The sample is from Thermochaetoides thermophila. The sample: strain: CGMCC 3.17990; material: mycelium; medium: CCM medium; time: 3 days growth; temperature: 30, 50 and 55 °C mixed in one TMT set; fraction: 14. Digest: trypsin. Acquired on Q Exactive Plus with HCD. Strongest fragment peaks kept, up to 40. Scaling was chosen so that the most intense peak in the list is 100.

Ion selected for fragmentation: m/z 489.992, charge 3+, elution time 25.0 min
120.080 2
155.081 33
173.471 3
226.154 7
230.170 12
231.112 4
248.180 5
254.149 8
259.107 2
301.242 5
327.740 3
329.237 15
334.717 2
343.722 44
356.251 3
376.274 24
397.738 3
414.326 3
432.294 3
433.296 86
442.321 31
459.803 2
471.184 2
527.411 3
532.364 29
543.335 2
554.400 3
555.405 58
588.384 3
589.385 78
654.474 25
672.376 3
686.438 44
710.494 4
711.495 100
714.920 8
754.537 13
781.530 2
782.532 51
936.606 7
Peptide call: [+229.1629]-VILVGAPGVGK[+229.1629] 0.99
Theoretical neutral mass: 1466.9590 Da | Cleavages seen: 10 of 10 | Protein match: GTP:AMP phosphotransferase, mitochondrial (ADK2, G0SHV0) | Protein positions: 9-19 | Residues whose order the peaks leave open: none
Peak annotations:
m/z 155.081: int. PG
m/z 230.170: whole tag
m/z 254.149: int. PGV
m/z 301.242: a1
m/z 329.237: b1
m/z 343.722: y5++
m/z 376.274: y1
m/z 414.326: a2
m/z 433.296: y2
m/z 442.321: b2
m/z 527.411: a3
m/z 532.364: y3
m/z 555.405: b3
m/z 589.385: y4
m/z 654.474: b4
m/z 686.438: y5
m/z 711.495: b5
m/z 754.537: a6
m/z 782.532: b6
m/z 936.606: b8